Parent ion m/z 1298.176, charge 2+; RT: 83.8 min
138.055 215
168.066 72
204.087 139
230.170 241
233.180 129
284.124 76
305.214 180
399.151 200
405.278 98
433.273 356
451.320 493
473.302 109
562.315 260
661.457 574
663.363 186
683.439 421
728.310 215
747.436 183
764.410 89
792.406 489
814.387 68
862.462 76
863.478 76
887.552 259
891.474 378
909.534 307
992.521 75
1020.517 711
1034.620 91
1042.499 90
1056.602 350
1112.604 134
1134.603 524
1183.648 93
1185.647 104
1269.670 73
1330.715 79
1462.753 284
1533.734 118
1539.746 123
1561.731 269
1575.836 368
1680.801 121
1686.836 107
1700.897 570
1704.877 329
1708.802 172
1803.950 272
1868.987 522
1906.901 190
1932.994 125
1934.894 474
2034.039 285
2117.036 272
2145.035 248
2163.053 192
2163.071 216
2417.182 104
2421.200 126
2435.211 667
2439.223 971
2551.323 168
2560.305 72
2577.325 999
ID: (+304.21)-QETEVELYNEFPEPIK(+304.21) with a sodium ion in place of a proton (+21.982 Da); the site is not settled
P(correct): 90%
Observed mass: 2594.337 Da
Annotation:
* 305.21 = cleaved tag
* 405.28 = a1
* 433.27 = b1
* 451.32 = y1
* 562.32 = b2
* 661.46 = y3
* 663.36 = b3
* 764.41 = a4
* 792.41 = b4
* 863.48 = a5
* 891.47 = b5
* 909.53 = y5
* 992.52 = a6
* 1020.52 = b6
* 1056.60 = y6
* 1185.65 = y7
* 1462.75 = y9
* 1539.75 = b10
* 1575.84 = y10
* 1704.88 = y11
* 1803.95 = y12
* 1906.90 = a13
* 1932.99 = y13
* 1934.89 = b13
* 2034.04 = y14
* 2117.04 = a15
* 2145.04 = b15
* 2163.07 = y15

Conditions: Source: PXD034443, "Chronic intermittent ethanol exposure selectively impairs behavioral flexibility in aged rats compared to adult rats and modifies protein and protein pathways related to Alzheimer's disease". Sample source (organism): Rattus norvegicus. Experimental condition: material: hippocampus; time: young adult (8 weeks old at start); tmt mix: ethanol gavage and water gavage rats; fraction: 14. The enzyme used for digestion was trypsin. Spectra were acquired on Q Exactive HF.